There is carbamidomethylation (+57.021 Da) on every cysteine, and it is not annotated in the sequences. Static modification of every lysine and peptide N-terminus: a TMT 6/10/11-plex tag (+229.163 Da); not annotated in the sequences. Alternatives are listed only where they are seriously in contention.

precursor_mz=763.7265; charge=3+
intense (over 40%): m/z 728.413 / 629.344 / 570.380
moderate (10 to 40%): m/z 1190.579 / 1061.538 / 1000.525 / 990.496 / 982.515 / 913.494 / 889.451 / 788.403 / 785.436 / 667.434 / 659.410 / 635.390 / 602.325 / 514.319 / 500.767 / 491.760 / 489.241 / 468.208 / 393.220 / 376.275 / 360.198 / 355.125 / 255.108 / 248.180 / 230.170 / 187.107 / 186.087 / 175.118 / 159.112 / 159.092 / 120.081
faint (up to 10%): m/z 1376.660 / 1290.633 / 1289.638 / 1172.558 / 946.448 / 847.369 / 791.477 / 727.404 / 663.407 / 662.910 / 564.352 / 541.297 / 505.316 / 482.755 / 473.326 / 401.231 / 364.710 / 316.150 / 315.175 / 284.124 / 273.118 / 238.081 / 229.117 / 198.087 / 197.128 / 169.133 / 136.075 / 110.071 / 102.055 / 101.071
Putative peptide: GNIDVGQSVEATTWIEGGAR
Certainty: very high
Formula: C95[13C]4H158N27[15N]O34
Mass error: -1.0 ppm
Matched intensity: 63%
Bond coverage: 16 of 19
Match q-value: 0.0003
Observed mass: 2288.158 Da
Fragment matches: {"629.34": "b4", "728.41": "b5", "788.40": "y7", "1190.58": "y11", "230.17": "cleaved tag", "489.24": "y5", "990.50": "y9", "360.20": "y4", "889.45": "y8", "602.33": "y6", "982.52": "b8-H2O", "785.44": "b6", "1061.54": "y10", "913.49": "b7", "255.11": "int GQS-H2O", "175.12": "y1", "159.09": "imm(W)", "1000.53": "b8", "186.09": "int GQ", "514.32": "b3", "159.11": "int SV-CO", "187.11": "int SV", "101.07": "imm(Q)", "316.15": "int SVE", "1172.56": "y11-H2O", "401.23": "b2", "229.12": "int ID", "273.12": "int GQS", "1290.63": "y12 M+1", "1289.64": "y12", "102.06": "imm(E)"}

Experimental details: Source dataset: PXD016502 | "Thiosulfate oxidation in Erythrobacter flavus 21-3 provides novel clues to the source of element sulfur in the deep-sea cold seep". The sample comes from Qipengyuania flava. The study asks how the cold-seep bacterium Erythrobacter flavus 21-3, which lacks the Sox complex, oxidises thiosulfate and makes zero-valent sulfur. TMT proteomics compared cells grown in 2216E medium with or without 40 mM thiosulfate, harvested at 18 h and 36 h, in three biological replicates. Candidate genes were then tested with knockout mutants. Cells lysed in 8 M urea with sonication, reduced, alkylated and digested with trypsin; TMT labelled; high-pH reversed-phase fractionation into 18 fractions; nanoLC-MS/MS on a Q Exactive Plus with an EASY-nLC 1000. Conditions of this sample: strain: 21-3; genome: CP032228; material: cells; genotype: wild type; medium: 2216E marine broth in artificial seawater. The digest was prepared with trypsin. Instrument = Q Exactive Plus; fragmentation = HCD.